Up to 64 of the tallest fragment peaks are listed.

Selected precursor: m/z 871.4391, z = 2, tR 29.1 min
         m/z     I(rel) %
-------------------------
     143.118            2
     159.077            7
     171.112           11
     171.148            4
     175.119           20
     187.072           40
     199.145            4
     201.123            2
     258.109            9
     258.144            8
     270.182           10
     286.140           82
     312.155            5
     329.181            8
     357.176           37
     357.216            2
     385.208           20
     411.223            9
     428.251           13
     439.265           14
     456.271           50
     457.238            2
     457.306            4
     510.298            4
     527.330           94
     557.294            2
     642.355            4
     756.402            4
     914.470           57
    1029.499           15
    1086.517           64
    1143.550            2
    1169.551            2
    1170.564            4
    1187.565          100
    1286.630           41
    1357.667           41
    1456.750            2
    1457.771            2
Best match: GEVVAVTGDGTNDAPALR (99%)
Elemental formula: C72H120N22O28
Observed mass: 1740.864 Da
Matched peaks:
y1 175.119
y5 527.330
y6 642.355
y7 756.402
y9 914.470
y10 1029.499
y11 1086.517
y12 1187.565
y13 1286.630
y14 1357.667
y15 1456.750
b2 187.072
b3 286.140
b4 385.208
y4-NH3 439.265
y5-NH3 510.298
y12-H2O 1169.551
a2 159.077
a3 258.144
internal-VA-CO 143.118
internal-VA 171.112
internal-VV-CO 171.148
internal-VV 199.145
internal-VT 201.123
internal-VVA 270.182
internal-AVTG 329.181

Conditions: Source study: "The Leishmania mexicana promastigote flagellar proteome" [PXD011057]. The material is from Leishmania mexicana MHOM/GT/2001/U1103. Digestion enzyme: trypsin. Instrument used: Q Exactive.